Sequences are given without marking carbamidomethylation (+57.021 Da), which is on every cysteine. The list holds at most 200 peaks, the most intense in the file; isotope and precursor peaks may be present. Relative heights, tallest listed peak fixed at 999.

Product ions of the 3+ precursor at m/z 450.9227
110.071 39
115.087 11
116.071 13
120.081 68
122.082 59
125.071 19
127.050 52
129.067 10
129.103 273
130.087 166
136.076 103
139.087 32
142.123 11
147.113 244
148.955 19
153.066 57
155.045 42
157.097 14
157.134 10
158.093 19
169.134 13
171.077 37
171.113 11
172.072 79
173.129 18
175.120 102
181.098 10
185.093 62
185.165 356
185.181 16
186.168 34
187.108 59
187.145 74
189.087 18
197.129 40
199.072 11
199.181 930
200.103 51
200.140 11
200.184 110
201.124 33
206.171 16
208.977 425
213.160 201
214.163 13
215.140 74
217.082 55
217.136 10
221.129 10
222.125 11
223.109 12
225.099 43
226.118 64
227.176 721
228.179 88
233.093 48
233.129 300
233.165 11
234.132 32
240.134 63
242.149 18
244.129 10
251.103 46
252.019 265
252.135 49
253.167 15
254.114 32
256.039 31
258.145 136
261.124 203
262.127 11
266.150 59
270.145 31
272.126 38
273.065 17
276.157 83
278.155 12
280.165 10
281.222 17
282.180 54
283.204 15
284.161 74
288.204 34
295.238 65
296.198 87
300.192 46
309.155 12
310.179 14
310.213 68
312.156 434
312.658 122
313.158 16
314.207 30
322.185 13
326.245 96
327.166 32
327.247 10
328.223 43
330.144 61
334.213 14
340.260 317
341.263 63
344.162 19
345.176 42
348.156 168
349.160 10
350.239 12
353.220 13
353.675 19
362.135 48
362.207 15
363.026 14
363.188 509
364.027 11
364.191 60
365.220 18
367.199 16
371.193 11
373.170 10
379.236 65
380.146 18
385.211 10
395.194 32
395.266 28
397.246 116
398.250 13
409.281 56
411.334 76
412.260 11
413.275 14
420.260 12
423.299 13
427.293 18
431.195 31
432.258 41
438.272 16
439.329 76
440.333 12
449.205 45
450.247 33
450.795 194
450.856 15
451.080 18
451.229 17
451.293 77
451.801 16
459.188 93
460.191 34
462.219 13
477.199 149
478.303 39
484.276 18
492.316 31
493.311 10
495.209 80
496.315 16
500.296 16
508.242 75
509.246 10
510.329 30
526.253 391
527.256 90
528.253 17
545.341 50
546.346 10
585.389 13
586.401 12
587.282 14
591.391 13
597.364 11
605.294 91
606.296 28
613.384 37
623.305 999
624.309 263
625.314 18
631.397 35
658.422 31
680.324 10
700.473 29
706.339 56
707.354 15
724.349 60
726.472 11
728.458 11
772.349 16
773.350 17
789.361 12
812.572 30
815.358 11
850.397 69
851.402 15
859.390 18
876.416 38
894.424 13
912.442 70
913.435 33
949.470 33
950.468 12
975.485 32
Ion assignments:
  147.113 y1 +K
  276.157 y2 +E
  363.188 y3 +S
  526.253 y4 +Y
  623.305 y5 +P
  312.156 y5 2+
  724.349 y6 +T
  227.176 b2 +LL
  340.260 b3 +I
  439.329 b4 +V
  728.458 b7 +STT
  129.103 y1-H2O
  130.087 y1-NH3
  258.145 y2-H2O
  345.176 y3-H2O
  508.242 y4-H2O
  605.294 y5-H2O
  706.339 y6-H2O
  353.675 y6-H2O 2+
  894.424 y8-H2O
  199.181 a2
  411.334 a4
  171.077 int ST-H2O
  185.165 int IV-CO
  187.108 int VS
  189.087 int ST
  199.072 int SE-H2O
  213.160 int IV
  217.082 int SE
  223.109 int YS-CO
  233.093 int YS-H2O
  233.129 int PY-CO
  251.103 int YS
  261.124 int PY
  282.180 int IVS-H2O
  300.192 int IVS
  326.245 int LIV
  330.144 int PYS-H2O
  348.156 int PYS
  362.135 int YSE-H2O
  380.146 int YSE
  413.275 int LIVS
  449.205 int TPYS
  477.199 int PYSE
  136.076 imm Y
  186.168 int IV-CO iso1
  200.184 a2 iso1
  214.163 int IV iso1
  228.179 b2 iso1
  234.132 int PY-CO iso1
  262.127 int PY iso1
  312.658 y5 2+ iso1
  313.158 y5 2+ iso2
  327.247 int LIV iso1
  341.263 b3 iso1
  349.160 int PYS iso1
  364.191 y3 iso1
  440.333 b4 iso1
  509.246 y4-H2O iso1
  527.256 y4 iso1
  606.296 y5-H2O iso1
  624.309 y5 iso1
  625.314 y5 iso2
Interpretation: LLIVSTTPYSEK
Probability correct: 0.99
Lower-ranked matches: none
Mods: none
Precursor error: +1.5 ppm
Cleavages seen: 9 of 11
Protein match: RuvB-like 2 (RUVBL2, Q9Y230)
Residues: 354-365
Protein's organism: Homo sapiens

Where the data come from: The biological material was derived from Homo sapiens. Cleaved with trypsin. Fragmented by HCD.